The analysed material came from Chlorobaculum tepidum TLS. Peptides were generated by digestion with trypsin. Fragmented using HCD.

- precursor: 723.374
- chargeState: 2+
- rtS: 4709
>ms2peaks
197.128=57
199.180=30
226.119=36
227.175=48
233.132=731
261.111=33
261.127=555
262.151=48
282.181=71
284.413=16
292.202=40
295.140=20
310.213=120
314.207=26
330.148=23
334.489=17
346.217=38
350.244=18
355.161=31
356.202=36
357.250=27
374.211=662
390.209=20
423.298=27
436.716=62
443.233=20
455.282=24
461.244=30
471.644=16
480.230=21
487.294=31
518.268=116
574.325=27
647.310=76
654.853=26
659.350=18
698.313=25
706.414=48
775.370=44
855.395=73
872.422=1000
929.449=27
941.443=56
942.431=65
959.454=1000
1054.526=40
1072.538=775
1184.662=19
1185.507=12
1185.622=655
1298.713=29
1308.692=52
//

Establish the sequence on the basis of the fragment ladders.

The uncharged mass of the precursor at m/z 723.374 (2+) is 1444.733 Da.

The y-ion series, read from the C-terminus, with a start of 19.018 (water plus a proton):
y2 262.151: +243.133 = a mass that would fit D + K, or R + S
y3 390.209: +128.058 = Q
y4 518.268: +128.059 = Q
y5 647.310: +129.042 = E
y6 775.370: +128.060 = Q
y7 872.422: +97.052 = P
y8 959.454: +87.032 = S
y9 1072.538: +113.084 = L/I
y10 1185.622: +113.084 = L/I
y11 1298.713: +113.091 = L/I
How far from the last y ion to MH+? 147.03 = M(+15.99)

Take a proton (1.007) as the start and read the b series from the N-terminus:
b2 261.127: +260.120 = a mass that would fit L/I + M(+15.99), or P + Y
b3 374.211: +113.084 = L/I
b4 487.294: +113.083 = L/I
b5 574.325: +87.031 = S

Combined: M(+15.99)LLLSPQEQQ[243.133 Da]. These steps give only the mass of each gap. Each L may be isoleucine.

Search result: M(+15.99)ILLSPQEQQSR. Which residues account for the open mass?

The gap of 243.133 is SR, calculated 243.133.
Calculated mass 1444.734 Da; observed 1444.733 Da.

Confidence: 0.99
Assignments: y7+ at 872.422 | y8+ at 959.454 | y9+ at 1072.538 | a2+ at 233.132 | b3+ at 374.211 | y10+ at 1185.622 | b2+ at 261.127 | b3-CH4SO+ at 310.213 | y4+ at 518.268 | y5+ at 647.310 | y7-NH3+ at 855.395 | y8-NH3+ at 942.431 | y7++ at 436.716 | b2-CH4SO+ at 197.128 | y8-H2O+ at 941.443 | internal IL at 227.175 | y2+ at 262.151 | y6+ at 775.370 | y9-H2O+ at 1054.526 | a3+ at 346.217 | internal PQ at 226.119 | b3-H2O+ at 356.202 | internal PQE at 355.161 | b4+ at 487.294 | internal IL-CO at 199.180 | y11+ at 1298.713 | b4-CH4SO+ at 423.298 | b5+ at 574.325 | internal LLS at 314.207 | internal PQEQQS at 698.313 | y8++ at 480.230 | y3+ at 390.209